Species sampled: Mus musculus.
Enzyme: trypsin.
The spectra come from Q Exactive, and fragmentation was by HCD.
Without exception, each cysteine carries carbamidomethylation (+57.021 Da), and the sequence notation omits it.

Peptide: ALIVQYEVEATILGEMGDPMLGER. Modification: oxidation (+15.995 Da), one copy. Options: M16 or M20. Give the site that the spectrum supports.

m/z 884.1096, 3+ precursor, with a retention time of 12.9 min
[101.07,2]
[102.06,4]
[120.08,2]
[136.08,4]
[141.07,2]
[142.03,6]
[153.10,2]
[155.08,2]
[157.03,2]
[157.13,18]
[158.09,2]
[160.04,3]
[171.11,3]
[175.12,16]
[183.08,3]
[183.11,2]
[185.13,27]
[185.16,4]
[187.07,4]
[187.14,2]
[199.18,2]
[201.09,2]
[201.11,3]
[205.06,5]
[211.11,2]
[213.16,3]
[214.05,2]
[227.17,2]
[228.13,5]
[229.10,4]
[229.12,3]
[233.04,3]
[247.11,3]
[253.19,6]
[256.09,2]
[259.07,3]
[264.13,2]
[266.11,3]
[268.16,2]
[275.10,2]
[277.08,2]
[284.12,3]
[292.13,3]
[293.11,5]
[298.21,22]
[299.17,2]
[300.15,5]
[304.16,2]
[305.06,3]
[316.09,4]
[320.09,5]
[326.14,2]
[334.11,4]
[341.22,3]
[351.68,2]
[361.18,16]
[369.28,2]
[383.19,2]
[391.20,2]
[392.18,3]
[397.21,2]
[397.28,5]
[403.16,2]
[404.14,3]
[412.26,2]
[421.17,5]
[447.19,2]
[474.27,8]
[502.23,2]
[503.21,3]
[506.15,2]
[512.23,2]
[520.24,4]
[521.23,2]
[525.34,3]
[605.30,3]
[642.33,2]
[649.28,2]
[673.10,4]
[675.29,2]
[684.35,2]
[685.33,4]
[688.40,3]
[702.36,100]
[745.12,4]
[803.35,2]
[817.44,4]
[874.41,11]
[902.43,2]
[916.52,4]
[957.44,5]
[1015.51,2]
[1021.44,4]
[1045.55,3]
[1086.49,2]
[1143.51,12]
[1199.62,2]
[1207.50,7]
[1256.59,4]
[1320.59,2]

On the basis of y5 at 605.30, y6 at 702.36 and y8 at 874.41, the site that fits is M16, not M20. It sits on M16: ALIVQYEVEATILGEM(ox)GDPMLGER.

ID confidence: 99%
Labelled peaks:
101.07 → immonium Q
102.06 → immonium E
136.08 → immonium Y
157.13 → a2
158.09 → y1-NH3
171.11 → internal-LG
175.12 → y1
183.08 → internal-EA-H2O
185.13 → b2
185.16 → internal-IV-CO
187.07 → internal-GE
199.18 → internal-LI-CO
201.09 → internal-EA
201.11 → internal-PM-CO
205.06 → internal-M(ox)G
211.11 → internal-EV-H2O
213.16 → internal-IV
227.17 → internal-LI
228.13 → internal-VQ
229.10 → internal-PM
229.12 → internal-EV
259.07 → internal-EM(ox)-H2O
264.13 → internal-QY-CO
275.10 → internal-YE-H2O
277.08 → internal-EM(ox)
292.13 → internal-QY
293.11 → internal-YE
298.21 → b3
300.15 → internal-VEA
304.16 → y2
316.09 → internal-GEM(ox)-H2O
320.09 → internal-M(ox)GD
334.11 → internal-GEM(ox)
341.22 → internal-IVQ
351.68 → y6 2+
361.18 → y3
369.28 → a4
391.20 → internal-VQY
392.18 → internal-YEV
397.28 → b4
403.16 → internal-QYE-H2O
421.17 → internal-QYE
447.19 → internal-LGEM(ox)
474.27 → y4
520.24 → internal-VQYE
525.34 → b5
605.30 → y5
684.35 → y6-H2O
685.33 → y6-NH3
688.40 → b6
702.36 → y6
817.44 → b7
874.41 → y8
916.52 → b8
957.44 → y9-CH4SO
1021.44 → y9
1045.55 → b9
1086.49 → y10-CH4SO
1143.51 → y11-CH4SO
1199.62 → b11-H2O
1207.50 → y11
1256.59 → y12-CH4SO
1320.59 → y12